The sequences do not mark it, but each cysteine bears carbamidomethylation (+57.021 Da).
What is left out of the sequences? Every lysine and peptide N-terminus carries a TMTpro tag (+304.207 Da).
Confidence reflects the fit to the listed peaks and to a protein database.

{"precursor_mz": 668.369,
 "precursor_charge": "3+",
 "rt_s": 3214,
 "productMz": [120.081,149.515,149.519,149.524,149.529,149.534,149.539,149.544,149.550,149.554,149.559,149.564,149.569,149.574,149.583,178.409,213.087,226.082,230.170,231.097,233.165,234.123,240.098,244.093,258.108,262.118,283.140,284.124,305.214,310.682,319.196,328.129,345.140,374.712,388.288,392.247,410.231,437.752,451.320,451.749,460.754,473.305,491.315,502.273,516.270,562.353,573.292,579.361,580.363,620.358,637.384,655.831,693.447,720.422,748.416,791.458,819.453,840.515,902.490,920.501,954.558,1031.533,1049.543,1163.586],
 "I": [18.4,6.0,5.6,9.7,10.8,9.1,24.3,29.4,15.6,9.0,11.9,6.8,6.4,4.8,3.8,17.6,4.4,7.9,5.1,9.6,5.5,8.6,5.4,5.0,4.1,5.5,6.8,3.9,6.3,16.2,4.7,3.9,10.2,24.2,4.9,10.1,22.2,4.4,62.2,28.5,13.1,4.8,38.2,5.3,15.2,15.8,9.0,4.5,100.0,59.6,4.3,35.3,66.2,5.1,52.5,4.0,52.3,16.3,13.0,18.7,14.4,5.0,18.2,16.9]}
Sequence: SVEQATENFLEK
Probability: 99%
Modifications: only the fixed ones; Species: Homo sapiens
Assigned peaks: 120.081 [imm. F] | 213.087 [internal-TE-H2O] | 226.082 [internal-EN-H2O] | 231.097 [internal-TE] | 234.123 [internal-NF-CO] | 240.098 [internal-EQ-H2O] | 244.093 [internal-EN] | 258.108 [internal-EQ] | 262.118 [internal-NF] | 305.214 [whole tag] | 345.140 [internal-TEN] | 392.247 [b1] | 451.320 [y1] | 473.305 [b2-H2O] | 491.315 [b2] | 562.353 [y2-H2O] | 580.363 [y2] | 620.358 [b3] | 693.447 [y3] | 720.422 [a4] | 748.416 [b4] | 791.458 [a5] | 819.453 [b5] | 840.515 [y4] | 902.490 [b6-H2O] | 920.501 [b6] | 954.558 [y5] | 1031.533 [b7-H2O] | 1049.543 [b7] | 1163.586 [b8]

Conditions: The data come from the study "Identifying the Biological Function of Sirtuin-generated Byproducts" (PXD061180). Sample source (organism): Homo sapiens. Experimental condition: strain: HCT116; material: cell lysate; extract: soluble fraction after 48-58 °C heat gradient; multiplexed treatments: water control, O-acetyl-ADP-ribose, ADP-ribose, nicotinamide, NAD, AMP (1 mM each). Peptides were generated by digestion with trypsin. Peptides were fragmented with HCD and the spectra were recorded on Orbitrap Fusion Lumos.